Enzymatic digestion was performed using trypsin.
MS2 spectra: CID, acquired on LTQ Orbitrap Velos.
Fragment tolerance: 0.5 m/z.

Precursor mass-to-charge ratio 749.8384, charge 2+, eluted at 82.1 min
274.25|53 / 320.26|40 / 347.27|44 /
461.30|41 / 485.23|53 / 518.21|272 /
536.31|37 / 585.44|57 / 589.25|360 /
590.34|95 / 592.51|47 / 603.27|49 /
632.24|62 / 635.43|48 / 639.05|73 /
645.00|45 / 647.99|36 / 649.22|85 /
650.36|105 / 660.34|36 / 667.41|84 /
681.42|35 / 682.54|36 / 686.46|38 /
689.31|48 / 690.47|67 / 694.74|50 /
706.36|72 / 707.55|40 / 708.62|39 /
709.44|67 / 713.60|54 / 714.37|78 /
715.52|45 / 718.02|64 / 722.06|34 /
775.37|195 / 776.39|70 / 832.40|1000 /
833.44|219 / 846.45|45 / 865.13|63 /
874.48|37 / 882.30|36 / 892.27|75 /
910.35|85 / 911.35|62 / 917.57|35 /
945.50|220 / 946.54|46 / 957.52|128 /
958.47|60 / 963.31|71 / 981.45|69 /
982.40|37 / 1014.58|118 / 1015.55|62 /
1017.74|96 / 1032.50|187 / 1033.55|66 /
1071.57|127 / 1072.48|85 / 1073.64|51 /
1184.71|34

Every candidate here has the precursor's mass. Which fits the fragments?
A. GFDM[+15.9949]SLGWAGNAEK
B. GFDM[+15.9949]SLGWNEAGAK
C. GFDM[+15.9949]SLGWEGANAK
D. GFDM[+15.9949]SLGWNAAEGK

Chosen: A (GFDM[+15.9949]SLGWAGNAEK). b and y ions matched: 13 for A, 10 for B, 10 for C and 10 for D.

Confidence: very strong
Interpreted peaks: 320.26 b3, 347.27 y3, 461.30 y4, 518.21 y5, 536.31 b5-H2O, 589.25 y6, 590.34 y6 13C, 649.22 b6-H2O, 667.41 b6, 706.36 b7-H2O, 707.55 b7-H2O 13C, 775.37 y7, 776.39 y7 13C, 832.40 y8, 833.44 y8 13C, 892.27 b8-H2O, 910.35 b8, 911.35 b8 13C, 945.50 y9, 946.54 y9 13C, 963.31 b9-H2O, 981.45 b9, 982.40 b9 13C, 1014.58 y10-H2O, 1032.50 y10, 1033.55 y10 13C